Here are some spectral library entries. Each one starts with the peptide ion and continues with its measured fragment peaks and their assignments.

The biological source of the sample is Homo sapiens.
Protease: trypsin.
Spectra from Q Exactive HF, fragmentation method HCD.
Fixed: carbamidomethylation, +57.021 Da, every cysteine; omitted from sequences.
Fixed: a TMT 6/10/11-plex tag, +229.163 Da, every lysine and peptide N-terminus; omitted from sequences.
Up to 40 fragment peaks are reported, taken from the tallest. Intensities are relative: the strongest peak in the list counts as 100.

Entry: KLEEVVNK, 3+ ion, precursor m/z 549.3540
	{110.072, 14}
	{176.166, 11}
	{188.166, 13}
	{230.170, 100} <cleaved tag>
	{230.177, 90}
	{248.181, 11}
	{280.220, 12}
	{294.218, 12} <b1^2>
	{315.266, 18}
	{336.762, 9}
	{343.262, 18}
	{376.276, 26} <y1>
	{384.297, 27}
	{401.284, 12}
	{415.281, 24} <b3^2>
	{455.333, 13}
	{465.805, 28}
	{472.303, 8}
	{473.297, 13} <y2-NH3>
	{479.802, 51} <b4^2>
	{490.318, 28} <y2>
	{515.339, 12}
	{529.338, 15} <b5^2>
	{572.366, 10} <y3-NH3>
	{587.429, 8} <b1>
	{589.387, 23} <y3>
	{642.409, 8}
	{688.457, 10} <y4>
	{713.444, 8}
	{744.461, 8}
	{744.963, 16}
	{746.467, 16}
	{754.481, 19}
	{867.565, 8}
	{938.602, 65}
	{940.562, 10}
	{946.541, 8} <y6>
	{958.598, 18} <b4>
	{1057.667, 8} <b5>
	{1337.810, 9}
Estimated probability: 99%

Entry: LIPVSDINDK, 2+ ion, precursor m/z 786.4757
	{110.072, 7}
	{120.081, 3}
	{169.134, 8} <PV-CO internal>
	{173.150, 7}
	{176.160, 3}
	{186.153, 4}
	{188.160, 4}
	{197.129, 4} <PV internal>
	{229.167, 4}
	{230.170, 97} <cleaved tag>
	{230.176, 7}
	{248.181, 2}
	{284.160, 2} <PVS internal>
	{313.243, 2}
	{315.259, 37} <a1>
	{342.251, 3}
	{342.270, 6}
	{343.254, 100} <b1>
	{359.220, 2}
	{376.276, 39} <y1>
	{399.188, 9} <PVSD internal>
	{428.344, 15} <a2>
	{456.338, 37} <b2>
	{491.303, 6} <y2>
	{512.272, 3} <PVSDI internal>
	{605.346, 12} <y3>
	{624.465, 2} <a4>
	{652.460, 3} <b4>
	{718.430, 14} <y4>
	{741.342, 2}
	{833.455, 4} <y5>
	{854.519, 7} <b6>
	{920.488, 12} <y6>
	{962.490, 2}
	{1019.557, 3} <y7>
	{1098.600, 3} <y8-H2O>
	{1099.588, 2} <y8-NH3>
	{1116.610, 26} <y8>
	{1229.693, 3} <y9>
	{1417.821, 4}
Estimated probability: 99%

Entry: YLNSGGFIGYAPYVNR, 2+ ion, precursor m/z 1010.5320
	{120.081, 15} <Imm-F>
	{136.076, 25} <Imm-Y>
	{138.055, 8}
	{158.092, 8} <y1-NH3>
	{173.150, 8}
	{175.119, 22} <y1>
	{186.153, 10}
	{230.170, 100} <cleaved tag>
	{230.177, 30}
	{233.128, 17} <PY-CO internal>
	{248.181, 7}
	{261.123, 26} <PY internal>
	{272.135, 11} <y2-NH3>
	{360.192, 7} <PYV internal>
	{365.238, 31} <a1>
	{393.233, 49} <b1>
	{441.318, 12}
	{478.323, 7} <a2>
	{506.318, 17} <b2>
	{542.366, 13}
	{576.341, 7}
	{620.361, 16} <b3>
	{631.320, 9} <y5-NH3>
	{648.346, 15} <y5>
	{705.428, 8}
	{707.392, 6} <b4>
	{719.383, 6} <y6>
	{792.415, 39}
	{821.436, 22} <b6>
	{891.483, 15}
	{916.526, 7}
	{939.467, 12} <y8>
	{940.514, 12} <a7>
	{962.521, 13}
	{968.505, 23} <b7>
	{1138.611, 13} <b9>
	{1189.611, 6}
	{1514.741, 7} <y14>
	{1865.933, 9}
	{1866.934, 13}
Estimated probability: 99%

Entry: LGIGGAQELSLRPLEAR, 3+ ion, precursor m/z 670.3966
	{110.072, 40}
	{112.087, 7} <Imm-R-NH3>
	{120.081, 14}
	{136.076, 25}
	{143.118, 9}
	{158.092, 12} <y1-NH3>
	{161.141, 9}
	{173.150, 9}
	{175.119, 43} <y1>
	{183.149, 11} <PL-CO internal>
	{186.153, 11}
	{211.144, 10} <PL internal>
	{229.130, 8} <y2-NH3>
	{230.170, 100} <cleaved tag>
	{230.177, 22}
	{246.156, 76} <y2>
	{248.181, 31}
	{248.187, 9}
	{315.259, 18} <a1>
	{343.254, 17} <b1>
	{376.276, 30}
	{384.297, 9}
	{400.276, 21} <b2>
	{485.365, 8} <a3>
	{513.359, 16} <b3>
	{527.822, 11} <y9^2>
	{570.381, 8} <b4>
	{585.336, 36} <y5>
	{627.403, 34} <b5>
	{698.440, 20} <b6>
	{826.498, 17} <b7>
	{833.965, 10} <y16^2>
	{837.494, 8} <y7-NH3>
	{847.487, 11}
	{868.517, 10}
	{881.521, 9}
	{924.526, 19} <y8-NH3>
	{928.030, 22}
	{955.541, 15} <b8>
	{1037.611, 9} <y9-NH3>
Estimated probability: 99%

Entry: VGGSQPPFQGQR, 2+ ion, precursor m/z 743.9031
	{120.081, 5} <Imm-F>
	{158.092, 6} <y1-NH3>
	{173.150, 6}
	{175.119, 21} <y1>
	{186.087, 5} <QG internal>
	{186.153, 7}
	{188.160, 7}
	{230.170, 100} <cleaved tag>
	{248.181, 7}
	{301.244, 26} <a1>
	{329.238, 23} <b1>
	{342.181, 6} <PPF internal>
	{360.199, 7} <y3>
	{373.187, 7} <PFQ internal>
	{386.260, 8} <b2>
	{443.282, 10} <b3>
	{470.240, 15} <QPPF internal>
	{502.318, 11} <a4>
	{512.303, 6} <b4-H2O>
	{530.313, 22} <b4>
	{544.287, 8}
	{547.340, 17}
	{630.377, 24} <a5>
	{640.361, 6} <b5-H2O>
	{655.319, 9} <PPFQGQ internal>
	{658.372, 57} <b5>
	{672.346, 8}
	{673.330, 7}
	{732.379, 6} <y6>
	{769.399, 14}
	{795.379, 5}
	{812.404, 33} <y7-NH3>
	{829.431, 39} <y7>
	{1158.565, 30} <y11>
	{1257.632, 8}
	{1314.656, 6}
	{1328.671, 16}
	{1329.671, 22}
	{1331.681, 16}
	{1332.679, 29}
Estimated probability: 99%

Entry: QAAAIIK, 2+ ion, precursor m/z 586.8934
	{173.150, 9}
	{175.157, 6}
	{176.160, 10}
	{186.153, 8}
	{188.160, 11}
	{208.126, 13}
	{214.119, 5} <AAA internal>
	{229.167, 4}
	{230.170, 100} <cleaved tag>
	{230.176, 5}
	{247.197, 10}
	{327.203, 6} <AAAI internal>
	{330.234, 26} <a1>
	{358.229, 49} <b1>
	{362.205, 12}
	{376.276, 49} <y1>
	{390.201, 27}
	{401.271, 8} <a2>
	{429.266, 28} <b2>
	{472.308, 5} <a3>
	{473.329, 30}
	{475.290, 9}
	{489.360, 34} <y2>
	{500.303, 42} <b3>
	{503.285, 12}
	{543.345, 7} <a4>
	{571.341, 66} <b4>
	{602.444, 17} <y3>
	{656.429, 6} <a5>
	{671.429, 9}
	{673.481, 16} <y4>
	{684.424, 38} <b5>
	{701.386, 5}
	{744.518, 12} <y5>
	{797.507, 13} <b6>
	{815.555, 20} <y6>
	{943.615, 6}
	{1014.651, 12}
	{1015.650, 19}
	{1017.660, 13}
Estimated probability: 99%